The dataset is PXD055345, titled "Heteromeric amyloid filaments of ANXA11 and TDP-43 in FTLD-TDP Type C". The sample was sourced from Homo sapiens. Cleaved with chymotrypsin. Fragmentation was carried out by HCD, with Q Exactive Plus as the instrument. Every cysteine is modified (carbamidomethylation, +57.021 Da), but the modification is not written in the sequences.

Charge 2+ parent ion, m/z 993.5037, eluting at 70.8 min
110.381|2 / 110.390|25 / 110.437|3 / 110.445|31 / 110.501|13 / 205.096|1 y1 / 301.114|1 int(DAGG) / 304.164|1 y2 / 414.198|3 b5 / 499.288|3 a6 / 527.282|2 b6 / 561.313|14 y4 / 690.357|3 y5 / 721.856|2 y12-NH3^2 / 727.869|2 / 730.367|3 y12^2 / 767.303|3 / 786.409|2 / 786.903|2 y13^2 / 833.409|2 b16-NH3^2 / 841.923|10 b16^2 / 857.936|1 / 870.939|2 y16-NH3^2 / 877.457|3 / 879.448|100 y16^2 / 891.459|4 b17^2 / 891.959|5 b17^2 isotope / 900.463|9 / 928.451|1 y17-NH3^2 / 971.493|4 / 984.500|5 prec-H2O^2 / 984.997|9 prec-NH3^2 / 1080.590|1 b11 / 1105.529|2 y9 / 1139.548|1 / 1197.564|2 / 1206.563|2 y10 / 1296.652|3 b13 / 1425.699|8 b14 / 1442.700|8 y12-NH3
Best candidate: LDAGGIPRTAQSEETRVW
Probability: 99%
Mods: none; Chemical formula: C85H136N26O29; Calculated monoisotopic mass: 1984.9967 Da; Matched intensity: 66%; Backbone bonds with an ion: 10 of 17; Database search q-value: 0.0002; Measured neutral mass: 1984.993 Da